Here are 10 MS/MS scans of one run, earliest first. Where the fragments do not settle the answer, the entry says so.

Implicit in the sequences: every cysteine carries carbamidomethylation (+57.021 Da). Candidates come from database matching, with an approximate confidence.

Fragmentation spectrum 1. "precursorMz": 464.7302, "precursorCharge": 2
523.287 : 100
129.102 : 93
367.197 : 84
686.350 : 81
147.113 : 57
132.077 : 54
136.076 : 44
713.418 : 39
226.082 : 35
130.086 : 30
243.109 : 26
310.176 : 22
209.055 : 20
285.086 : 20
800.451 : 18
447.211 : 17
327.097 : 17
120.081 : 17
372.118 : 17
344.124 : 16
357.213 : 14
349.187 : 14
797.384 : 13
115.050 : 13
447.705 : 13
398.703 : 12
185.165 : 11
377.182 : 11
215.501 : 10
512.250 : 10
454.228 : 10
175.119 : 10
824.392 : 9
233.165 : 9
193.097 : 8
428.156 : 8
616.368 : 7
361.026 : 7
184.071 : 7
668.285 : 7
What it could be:
1. NQYGVGYK, 95%
Mods: none
Bonds covered: 5 of 7
Peaks accounted for: 129.102 is y1-18, 130.086 is y1-17, 136.076 is imm(Y), 147.113 is y1, 226.082 is b2-17, 243.109 is b2, 310.176 is y2, 349.187 is y3-18, 367.197 is y3, 377.182 is int. YGVG, 523.287 is y5, 686.350 is y6, 797.384 is y7-17

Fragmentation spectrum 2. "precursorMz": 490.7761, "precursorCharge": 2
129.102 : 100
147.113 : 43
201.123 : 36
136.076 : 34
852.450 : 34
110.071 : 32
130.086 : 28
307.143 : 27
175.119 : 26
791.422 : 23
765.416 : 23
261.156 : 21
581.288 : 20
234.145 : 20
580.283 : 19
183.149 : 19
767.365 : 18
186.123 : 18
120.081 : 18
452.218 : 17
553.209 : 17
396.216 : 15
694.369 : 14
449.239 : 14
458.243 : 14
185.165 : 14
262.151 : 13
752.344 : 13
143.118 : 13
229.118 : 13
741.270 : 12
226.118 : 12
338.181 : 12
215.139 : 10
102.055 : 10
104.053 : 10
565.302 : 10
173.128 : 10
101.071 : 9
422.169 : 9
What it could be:
1. KSSIISMSK, 95%
Mods: none
Bonds covered: 6 of 8
Peaks accounted for: 104.053 is imm(M), 129.102 is y1-18, 130.086 is y1-17, 147.113 is y1, 234.145 is y2, 452.218 is y4, 565.302 is y5, 765.416 is y7, 852.450 is y8

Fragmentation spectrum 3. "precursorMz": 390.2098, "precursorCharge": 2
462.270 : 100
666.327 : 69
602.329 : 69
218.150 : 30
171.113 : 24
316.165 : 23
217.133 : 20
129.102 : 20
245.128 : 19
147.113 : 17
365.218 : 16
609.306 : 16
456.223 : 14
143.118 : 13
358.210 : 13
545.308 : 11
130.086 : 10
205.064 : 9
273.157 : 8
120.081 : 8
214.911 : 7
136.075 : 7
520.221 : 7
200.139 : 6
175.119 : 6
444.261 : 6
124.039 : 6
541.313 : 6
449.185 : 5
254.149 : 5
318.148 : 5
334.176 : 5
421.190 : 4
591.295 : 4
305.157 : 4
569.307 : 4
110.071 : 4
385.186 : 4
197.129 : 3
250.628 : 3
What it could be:
1. LGM(ox)PFAK, 98%
Mods: oxidation on M3
Bonds covered: 6 of 6
Peaks accounted for: 120.081 is imm(F), 129.102 is y1-18, 130.086 is y1-17, 143.118 is a2, 147.113 is y1, 171.113 is b2, 200.139 is y2-18, 205.064 is int. GM(ox), 217.133 is int. PF-28, 218.150 is y2, 245.128 is int. PF, 254.149 is b3-64, 273.157 is y5-64^2, 305.157 is y5^2, 316.165 is int. PFA, 318.148 is b3, 358.210 is prec-64^2, 365.218 is y3, 444.261 is y4-18, 449.185 is int. GM(ox)PF, 462.270 is y4, 545.308 is y5-64, 569.307 is b6-64, 602.329 is y6-64, 609.306 is y5, 666.327 is y6

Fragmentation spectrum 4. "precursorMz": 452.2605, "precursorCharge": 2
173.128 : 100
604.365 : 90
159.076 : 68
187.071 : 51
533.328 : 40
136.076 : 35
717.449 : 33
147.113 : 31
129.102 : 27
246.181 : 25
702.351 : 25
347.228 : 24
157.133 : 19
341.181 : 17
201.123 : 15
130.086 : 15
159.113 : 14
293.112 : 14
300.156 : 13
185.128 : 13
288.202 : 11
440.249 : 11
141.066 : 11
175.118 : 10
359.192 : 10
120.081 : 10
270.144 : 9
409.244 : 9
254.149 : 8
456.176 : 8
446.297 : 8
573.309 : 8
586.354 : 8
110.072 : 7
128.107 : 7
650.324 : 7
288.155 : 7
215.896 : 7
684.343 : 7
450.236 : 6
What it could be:
1. DALASVTVK, 99%
Mods: none
Bonds covered: 7 of 8
Peaks accounted for: 129.102 is y1-18, 130.086 is y1-17, 147.113 is y1, 157.133 is int. AL-28, 159.076 is a2, 173.128 is int. VT-28, 185.128 is int. AL, 187.071 is b2, 201.123 is int. VT, 246.181 is y2, 270.144 is int. SVT-18, 288.155 is int. SVT, 300.156 is b3, 347.228 is y3, 359.192 is int. ASVT, 446.297 is y4, 533.328 is y5, 586.354 is y6-18, 604.365 is y6, 717.449 is y7

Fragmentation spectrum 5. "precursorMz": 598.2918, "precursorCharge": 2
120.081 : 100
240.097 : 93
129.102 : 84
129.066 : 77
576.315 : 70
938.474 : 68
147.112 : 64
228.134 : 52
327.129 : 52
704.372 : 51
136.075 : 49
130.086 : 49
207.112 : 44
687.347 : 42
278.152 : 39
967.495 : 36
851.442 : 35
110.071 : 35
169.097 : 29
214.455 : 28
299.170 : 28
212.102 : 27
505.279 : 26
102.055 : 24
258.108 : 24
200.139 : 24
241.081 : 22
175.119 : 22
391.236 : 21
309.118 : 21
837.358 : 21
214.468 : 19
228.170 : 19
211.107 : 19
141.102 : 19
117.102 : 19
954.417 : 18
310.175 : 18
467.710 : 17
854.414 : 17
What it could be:
1. EQSFQANLMK, 99%
Mods: none
Bonds covered: 8 of 9
Peaks accounted for: 102.055 is a1, 120.081 is imm(F), 129.102 is y1-18, 130.086 is y1-17, 147.112 is y1, 200.139 is int. NL-28, 228.134 is int. NL, 240.097 is b2-18, 241.081 is b2-17, 258.108 is b2, 278.152 is y2, 299.170 is int. ANL, 327.129 is b3-18, 391.236 is y3, 505.279 is y4, 576.315 is y5, 687.347 is y6-17, 704.372 is y6, 851.442 is y7, 938.474 is y8

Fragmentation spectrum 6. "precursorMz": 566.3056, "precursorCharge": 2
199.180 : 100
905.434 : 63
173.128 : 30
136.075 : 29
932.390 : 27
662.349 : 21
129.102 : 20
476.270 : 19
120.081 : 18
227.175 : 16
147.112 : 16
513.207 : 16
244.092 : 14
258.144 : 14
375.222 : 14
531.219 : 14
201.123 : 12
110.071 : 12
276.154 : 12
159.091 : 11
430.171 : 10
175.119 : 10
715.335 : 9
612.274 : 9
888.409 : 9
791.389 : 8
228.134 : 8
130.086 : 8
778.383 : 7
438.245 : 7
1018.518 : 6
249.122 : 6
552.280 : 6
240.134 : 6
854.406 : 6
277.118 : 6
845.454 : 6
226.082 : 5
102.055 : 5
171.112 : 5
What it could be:
1. LINEWTVEK, 99%
Mods: none
Bonds covered: 8 of 8
Peaks accounted for: 102.055 is imm(E), 129.102 is y1-18, 130.086 is y1-17, 147.112 is y1, 159.091 is imm(W), 173.128 is int. TV-28, 199.180 is a2, 201.123 is int. TV, 226.082 is int. NE-18, 227.175 is b2, 228.134 is int. IN, 244.092 is int. NE, 258.144 is y2-18, 276.154 is y2, 375.222 is y3, 430.171 is int. NEW, 476.270 is y4, 531.219 is int. NEWT, 662.349 is y5, 791.389 is y6, 888.409 is y7-17, 905.434 is y7, 1018.518 is y8

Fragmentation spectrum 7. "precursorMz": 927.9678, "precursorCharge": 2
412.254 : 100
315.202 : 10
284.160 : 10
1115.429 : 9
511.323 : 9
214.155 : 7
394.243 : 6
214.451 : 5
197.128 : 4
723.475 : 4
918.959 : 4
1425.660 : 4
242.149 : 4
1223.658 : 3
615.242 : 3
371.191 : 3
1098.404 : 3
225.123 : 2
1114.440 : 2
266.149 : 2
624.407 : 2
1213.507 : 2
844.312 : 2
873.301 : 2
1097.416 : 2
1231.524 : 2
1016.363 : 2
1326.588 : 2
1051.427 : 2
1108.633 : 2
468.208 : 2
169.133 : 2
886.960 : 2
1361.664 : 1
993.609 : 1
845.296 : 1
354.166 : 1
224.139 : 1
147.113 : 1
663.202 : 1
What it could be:
1. QLDNM(ox)DDGNVIIVPPAK, 60%
2. QLDNM(ox)DDGNIVIVPPAK, 30%
The order of two neighbouring residues is in doubt.
Peaks accounted for for the first candidate: 147.113 is y1, 169.133 is int. VP-28, 197.128 is int. VP, 214.155 is a2, 224.139 is b2-18, 225.123 is b2-17, 242.149 is b2, 266.149 is int. PPA, 315.202 is y3, 394.243 is y4-18, 412.254 is y4, 511.323 is y5, 624.407 is y6, 918.959 is prec-18^2, 1213.507 is b11-18, 1231.524 is b11, 1326.588 is b12-18, 1425.660 is b13-18

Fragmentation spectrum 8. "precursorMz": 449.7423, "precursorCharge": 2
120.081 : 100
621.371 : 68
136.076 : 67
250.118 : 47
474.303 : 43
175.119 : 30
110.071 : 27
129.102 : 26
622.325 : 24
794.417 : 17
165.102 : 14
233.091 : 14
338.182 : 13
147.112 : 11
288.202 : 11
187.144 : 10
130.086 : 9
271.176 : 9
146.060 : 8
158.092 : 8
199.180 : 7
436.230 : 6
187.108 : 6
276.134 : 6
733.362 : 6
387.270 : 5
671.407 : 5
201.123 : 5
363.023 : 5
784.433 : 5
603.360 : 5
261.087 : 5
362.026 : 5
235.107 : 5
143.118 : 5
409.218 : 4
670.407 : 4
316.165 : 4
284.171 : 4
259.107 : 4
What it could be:
1. NYFSVLR, 99%
Mods: none
Bonds covered: 6 of 6
Peaks accounted for: 120.081 is imm(F), 136.076 is imm(Y), 158.092 is y1-17, 175.119 is y1, 187.108 is int. SV, 235.107 is int. FS, 250.118 is a2, 261.087 is b2-17, 271.176 is y2-17, 288.202 is y2, 387.270 is y3, 474.303 is y4, 603.360 is y5-18, 621.371 is y5, 784.433 is y6

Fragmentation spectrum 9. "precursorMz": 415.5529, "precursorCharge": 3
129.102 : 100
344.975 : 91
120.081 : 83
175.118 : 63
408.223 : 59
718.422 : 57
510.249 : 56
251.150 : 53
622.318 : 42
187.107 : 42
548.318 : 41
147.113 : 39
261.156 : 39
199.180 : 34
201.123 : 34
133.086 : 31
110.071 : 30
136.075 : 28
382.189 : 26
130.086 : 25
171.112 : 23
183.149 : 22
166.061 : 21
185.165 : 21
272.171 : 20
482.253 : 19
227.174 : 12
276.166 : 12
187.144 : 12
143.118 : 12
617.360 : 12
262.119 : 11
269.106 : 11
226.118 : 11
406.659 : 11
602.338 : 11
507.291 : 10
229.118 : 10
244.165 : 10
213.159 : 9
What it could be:
1. IHMAGIDVFNK, 99%
Mods: none
Bonds covered: 8 of 10
Peaks accounted for: 110.071 is imm(H), 120.081 is imm(F), 129.102 is y1-18, 130.086 is y1-17, 147.113 is y1, 251.150 is b2, 261.156 is y2, 382.189 is b3, 408.223 is y3, 482.253 is a5, 507.291 is y4, 510.249 is b5, 622.318 is y5

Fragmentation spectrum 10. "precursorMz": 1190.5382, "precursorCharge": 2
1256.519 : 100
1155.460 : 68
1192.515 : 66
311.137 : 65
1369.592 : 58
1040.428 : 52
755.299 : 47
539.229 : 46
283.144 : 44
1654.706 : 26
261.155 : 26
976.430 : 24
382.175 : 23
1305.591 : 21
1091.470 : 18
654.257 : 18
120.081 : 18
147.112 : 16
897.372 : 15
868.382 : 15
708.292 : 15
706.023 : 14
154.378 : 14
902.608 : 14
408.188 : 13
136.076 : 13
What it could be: no peptide assigned

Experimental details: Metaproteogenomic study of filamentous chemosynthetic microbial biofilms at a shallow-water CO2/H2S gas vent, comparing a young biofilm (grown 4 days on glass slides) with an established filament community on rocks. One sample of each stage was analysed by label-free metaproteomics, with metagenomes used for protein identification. Sample conditions: organism: microbial mat metagenome (Epsilon- and Gammaproteobacteria); material: filamentous microbial biofilm; setting: shallow-water marine gas vent, about 3 m depth; extract: total protein, Laemmli buffer and urea, in-gel trypsin digest; method: label-free nanoLC-MS/MS, C18, Q Exactive HF, data-dependent acquisition. Peptides were produced with trypsin as the protease.